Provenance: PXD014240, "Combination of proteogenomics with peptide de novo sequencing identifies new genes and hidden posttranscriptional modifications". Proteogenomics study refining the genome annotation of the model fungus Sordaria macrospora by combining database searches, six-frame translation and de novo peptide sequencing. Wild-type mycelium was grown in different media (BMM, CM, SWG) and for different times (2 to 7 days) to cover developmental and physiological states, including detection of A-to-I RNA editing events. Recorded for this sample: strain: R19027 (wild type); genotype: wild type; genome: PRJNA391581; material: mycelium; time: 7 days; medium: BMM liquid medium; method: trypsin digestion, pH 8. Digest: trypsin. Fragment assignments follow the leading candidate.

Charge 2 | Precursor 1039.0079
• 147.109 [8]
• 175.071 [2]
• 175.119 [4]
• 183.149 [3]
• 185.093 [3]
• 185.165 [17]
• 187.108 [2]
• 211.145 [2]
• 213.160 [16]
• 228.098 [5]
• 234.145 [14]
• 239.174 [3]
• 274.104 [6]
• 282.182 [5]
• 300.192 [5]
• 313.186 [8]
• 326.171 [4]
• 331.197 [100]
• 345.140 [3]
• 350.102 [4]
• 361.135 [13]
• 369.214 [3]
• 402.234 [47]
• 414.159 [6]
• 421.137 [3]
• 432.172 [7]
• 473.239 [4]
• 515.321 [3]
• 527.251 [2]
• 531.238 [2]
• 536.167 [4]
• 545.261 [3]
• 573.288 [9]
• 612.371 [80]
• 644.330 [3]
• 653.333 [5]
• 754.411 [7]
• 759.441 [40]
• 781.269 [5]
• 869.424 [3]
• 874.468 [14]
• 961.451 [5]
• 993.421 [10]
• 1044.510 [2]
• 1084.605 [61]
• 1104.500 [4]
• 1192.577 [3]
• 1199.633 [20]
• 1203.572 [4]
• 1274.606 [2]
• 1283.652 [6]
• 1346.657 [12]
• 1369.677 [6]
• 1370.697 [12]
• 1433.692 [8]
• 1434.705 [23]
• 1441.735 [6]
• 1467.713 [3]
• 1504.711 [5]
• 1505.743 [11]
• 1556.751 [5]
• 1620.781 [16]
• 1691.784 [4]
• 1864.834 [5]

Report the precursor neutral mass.
With 1.00728 as the proton mass, (m/z − 1.00728) × 2 = 2076.001 Da.

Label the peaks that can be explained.
234.145 (y2 +SK), 331.197 (y3 +P), 402.234 (y4 +A), 515.321 (y5 +I), 612.371 (y6 +P), 759.441 (y7 +F), 874.468 (y8 +D), 1084.605 (y10 +PI), 1199.633 (y11 +D), 1346.657 (y12 +M[+15.9949]), 1433.692 (y13 +S), 213.160 (b2 +IV), 300.192 (b3 +S), 573.288 (b6 +SAD), 644.330 (b7 +A), 993.421 (b10 +SM[+15.9949]D), 313.186 (y3-H2O), 282.182 (b3-H2O), 369.214 (b4-H2O), 185.165 (a2), 175.071 (int(SS)), 183.149 (int(PI-CO)), 185.093 (int(PS)), 187.108 (int(VS)), 211.145 (int(PI)), 274.104 (int(SAD)), 326.171 (int(DPI)), 345.140 (int(SADA)), 350.102 (int(SM[+15.9949]D)), 361.135 (int(SSAD)), 421.137 (int(DASM[+15.9949])), 473.239 (int(PIDF))

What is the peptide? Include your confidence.
1. IVSSADASM[+15.9949]DPIDFPIAPSK, almost certain

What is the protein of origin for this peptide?
acetyl-CoA C-acetyltransferase (SMACR_04779, A0A8S9A127), residues 312 to 331.

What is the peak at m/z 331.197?
m/z: 331.197 | Ion: y3 | Description: the last 3 residues (PSK), charge 1+